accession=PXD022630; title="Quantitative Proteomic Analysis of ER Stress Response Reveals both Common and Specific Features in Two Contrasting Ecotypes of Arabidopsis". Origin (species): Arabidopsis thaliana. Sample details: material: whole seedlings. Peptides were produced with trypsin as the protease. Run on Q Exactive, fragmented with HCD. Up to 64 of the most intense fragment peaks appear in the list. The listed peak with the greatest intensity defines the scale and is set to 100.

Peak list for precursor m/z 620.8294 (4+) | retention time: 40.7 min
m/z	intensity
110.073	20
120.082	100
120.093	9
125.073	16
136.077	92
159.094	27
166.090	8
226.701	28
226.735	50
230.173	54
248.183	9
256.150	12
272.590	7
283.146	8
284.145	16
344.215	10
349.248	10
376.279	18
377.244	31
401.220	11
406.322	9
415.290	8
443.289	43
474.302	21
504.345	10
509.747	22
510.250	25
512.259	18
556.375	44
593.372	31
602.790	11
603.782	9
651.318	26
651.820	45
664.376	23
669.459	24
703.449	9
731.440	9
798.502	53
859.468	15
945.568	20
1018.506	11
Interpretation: [+229.1629]-NVLLEFYAPWC[+57.0215]GHC[+57.0215]QK[+229.1629]
Conf.: tentative, 50%
Close rivals: [+229.1629]-NVLIEFYAPWC[+57.0215]GHC[+57.0215]QK[+229.1629] [tentative, 50%]
Measured neutral mass: 2479.288 Da
Peak assignments (first sequence):
F immonium	120.082
Y immonium	136.077
tag ion	230.173
b5	798.502
b3	556.375
b2	443.289
W immonium	159.094
y8^2	651.318
y6^2 M+1	510.250
b4	669.459
y3	664.376
y6^2	509.747
H immonium	110.073
b6	945.568
y1	376.279
int PW	284.145
int PW-CO	256.150
y4^2	401.220
y6	1018.506
y7^2	602.790
b1	344.215
y2	504.345
a2	415.290